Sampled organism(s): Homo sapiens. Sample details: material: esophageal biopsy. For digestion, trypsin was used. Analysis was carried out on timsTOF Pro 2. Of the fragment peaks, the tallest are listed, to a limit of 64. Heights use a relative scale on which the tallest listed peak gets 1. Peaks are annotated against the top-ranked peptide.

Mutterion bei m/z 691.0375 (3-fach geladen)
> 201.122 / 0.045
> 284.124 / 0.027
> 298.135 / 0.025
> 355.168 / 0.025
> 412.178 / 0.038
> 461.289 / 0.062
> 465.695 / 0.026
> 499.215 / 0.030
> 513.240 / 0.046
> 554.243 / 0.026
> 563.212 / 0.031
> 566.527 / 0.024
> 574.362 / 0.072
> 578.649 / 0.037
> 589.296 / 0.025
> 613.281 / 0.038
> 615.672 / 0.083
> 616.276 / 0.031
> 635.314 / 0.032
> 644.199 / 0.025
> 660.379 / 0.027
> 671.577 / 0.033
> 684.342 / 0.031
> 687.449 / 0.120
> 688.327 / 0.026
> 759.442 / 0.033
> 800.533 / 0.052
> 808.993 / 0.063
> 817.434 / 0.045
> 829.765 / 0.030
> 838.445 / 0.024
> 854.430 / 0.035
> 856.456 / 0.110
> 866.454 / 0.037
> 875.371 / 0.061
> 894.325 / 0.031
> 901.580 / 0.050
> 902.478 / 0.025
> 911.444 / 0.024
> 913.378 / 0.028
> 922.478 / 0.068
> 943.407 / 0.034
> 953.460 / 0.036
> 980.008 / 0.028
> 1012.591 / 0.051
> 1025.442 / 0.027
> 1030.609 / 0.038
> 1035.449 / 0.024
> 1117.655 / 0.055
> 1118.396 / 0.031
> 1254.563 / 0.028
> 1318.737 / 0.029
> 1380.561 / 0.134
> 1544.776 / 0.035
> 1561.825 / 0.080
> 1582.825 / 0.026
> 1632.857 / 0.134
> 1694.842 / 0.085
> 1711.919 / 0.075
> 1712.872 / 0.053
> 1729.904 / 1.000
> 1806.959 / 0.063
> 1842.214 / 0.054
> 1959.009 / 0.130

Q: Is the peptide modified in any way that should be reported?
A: No modifications to list.

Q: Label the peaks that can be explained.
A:
461.289	y4
574.362	y5
687.449	y6
800.533	y7
901.580	y8
1030.609	y9
1117.655	y10
1318.737	y12
1561.825	y14
1632.857	y15
1729.904	y16
1544.776	y14-NH3
1711.919	y16-H2O
1712.872	y16-NH3
856.456	y16-H2O²⁺
1254.563	b12-NH3
1694.842	b16-NH3
201.122	a2
499.215	internal PAENS

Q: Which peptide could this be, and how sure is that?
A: IDLPAENSNSETIIITGKR
Probability: 0.99

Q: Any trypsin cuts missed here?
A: Count: 1. Location: after K18.

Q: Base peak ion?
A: It is y16 at m/z 1729.904: the last 16 residues (PAENSNSETIIITGKR), charge 1+.